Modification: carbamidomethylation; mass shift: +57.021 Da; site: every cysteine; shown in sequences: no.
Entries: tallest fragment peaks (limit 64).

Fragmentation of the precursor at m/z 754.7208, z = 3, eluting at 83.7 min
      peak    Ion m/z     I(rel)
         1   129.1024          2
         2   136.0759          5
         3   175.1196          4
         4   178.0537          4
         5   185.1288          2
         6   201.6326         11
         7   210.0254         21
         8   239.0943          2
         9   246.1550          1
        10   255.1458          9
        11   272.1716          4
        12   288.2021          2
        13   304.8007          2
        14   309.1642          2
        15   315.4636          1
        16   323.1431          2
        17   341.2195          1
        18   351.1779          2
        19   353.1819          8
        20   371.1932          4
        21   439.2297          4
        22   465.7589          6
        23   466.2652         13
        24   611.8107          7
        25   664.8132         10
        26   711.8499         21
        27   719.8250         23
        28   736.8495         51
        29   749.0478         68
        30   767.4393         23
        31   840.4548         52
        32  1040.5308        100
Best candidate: RLVVEQDAEYEASLAADRAR, 0.90
Monoisotopic mass: 2261.1400 Da; Bonds covered: 6 of 19; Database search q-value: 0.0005; Taxon: Chlamydomonas reinhardtii
Peak identities: 136.0759 is Y immonium; 175.1196 is y1+; 185.1288 is internal-LA; 201.6326 is y3++; 246.1550 is y2+; 371.1932 is internal-LAAD; 465.7589 is y9++; 611.8107 is y11++; 711.8499 is y13++; 736.8495 is b13-H2O++; 749.0478 is p-NH3+++; 840.4548 is b7+; 1040.5308 is b9+

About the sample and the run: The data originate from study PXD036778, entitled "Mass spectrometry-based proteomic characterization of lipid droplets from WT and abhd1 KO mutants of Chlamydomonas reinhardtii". Sample source (organism): Chlamydomonas reinhardtii. The sample: material: isolated lipid droplets; treatment: nitrogen starvation; genotype: abhd1-1 knockout. Protein cleavage by trypsin. Data were collected on Q Exactive HF.